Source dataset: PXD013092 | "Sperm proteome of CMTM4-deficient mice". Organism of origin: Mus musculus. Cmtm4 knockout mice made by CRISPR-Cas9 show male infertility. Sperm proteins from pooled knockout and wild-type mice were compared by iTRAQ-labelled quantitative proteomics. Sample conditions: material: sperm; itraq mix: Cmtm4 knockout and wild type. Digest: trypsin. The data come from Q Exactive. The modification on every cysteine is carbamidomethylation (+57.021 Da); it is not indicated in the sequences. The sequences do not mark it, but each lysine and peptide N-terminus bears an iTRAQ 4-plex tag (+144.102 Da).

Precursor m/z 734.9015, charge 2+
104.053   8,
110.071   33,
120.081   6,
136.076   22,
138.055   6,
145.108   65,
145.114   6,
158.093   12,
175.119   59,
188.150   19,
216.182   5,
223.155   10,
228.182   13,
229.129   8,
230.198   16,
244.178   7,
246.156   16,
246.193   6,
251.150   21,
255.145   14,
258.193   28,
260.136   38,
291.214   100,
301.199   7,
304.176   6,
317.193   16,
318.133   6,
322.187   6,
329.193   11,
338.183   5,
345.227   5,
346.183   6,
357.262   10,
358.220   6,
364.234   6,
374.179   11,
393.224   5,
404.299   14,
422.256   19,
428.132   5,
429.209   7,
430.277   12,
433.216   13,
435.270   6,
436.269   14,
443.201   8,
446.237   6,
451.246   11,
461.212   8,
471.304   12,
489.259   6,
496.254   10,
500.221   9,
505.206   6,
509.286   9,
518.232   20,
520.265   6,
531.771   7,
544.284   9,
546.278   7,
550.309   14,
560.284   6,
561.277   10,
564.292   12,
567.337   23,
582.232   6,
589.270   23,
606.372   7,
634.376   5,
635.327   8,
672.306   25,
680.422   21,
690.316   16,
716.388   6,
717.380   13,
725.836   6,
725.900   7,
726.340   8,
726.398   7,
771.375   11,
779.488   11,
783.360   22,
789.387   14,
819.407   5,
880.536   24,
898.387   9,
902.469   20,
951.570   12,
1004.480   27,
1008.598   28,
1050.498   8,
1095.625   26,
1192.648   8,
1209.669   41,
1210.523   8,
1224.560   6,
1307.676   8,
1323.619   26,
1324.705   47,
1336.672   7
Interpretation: DNSGATVLHLAAR (confidence 99%)
Modifications: only the fixed ones; Formula: C59[13C]3H105N20[15N]O20; Theoretical neutral mass: 1467.7916 Da; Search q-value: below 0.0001; From protein: Espin (Espn, Q9ET47); Location: 101-113; Species: Mus musculus; Residues whose order the peaks leave open: none
Annotation:
y1 +R: 175.119
y2 +A: 246.156
y3 +A: 317.193
y4 +L: 430.277
y5 +H: 567.337
y6 +L: 680.422
y7 +V: 779.488
y8 +T: 880.536
y9 +A: 951.570
y10 +G: 1008.598
y11 +S: 1095.625
y12 +N: 1209.669
b1 +D: 260.136
b2 +N: 374.179
b3 +S: 461.212
b4 +G: 518.232
b5 +A: 589.270
b6 +T: 690.316
b7 +V: 789.387
b8 +L: 902.469
b9 2+ +H: 520.265
y1-NH3: 158.093
y2-NH3: 229.129
y5-NH3: 550.309
y12-NH3: 1192.648
b3-H2O: 443.201
b4-H2O: 500.221
b6-H2O: 672.306
b7-H2O: 771.375
a2: 346.183
a3: 433.216
a5: 561.277
parent-H2O 2+: 725.900
LH-CO internal: 223.155
LH internal: 251.150
HLA internal: 322.187
LHL internal: 364.234
HLAA internal: 393.224
LHLA internal: 435.270
immonium H: 110.071
cleaved tag: 145.108
parent-H2O 2+ 13C: 726.398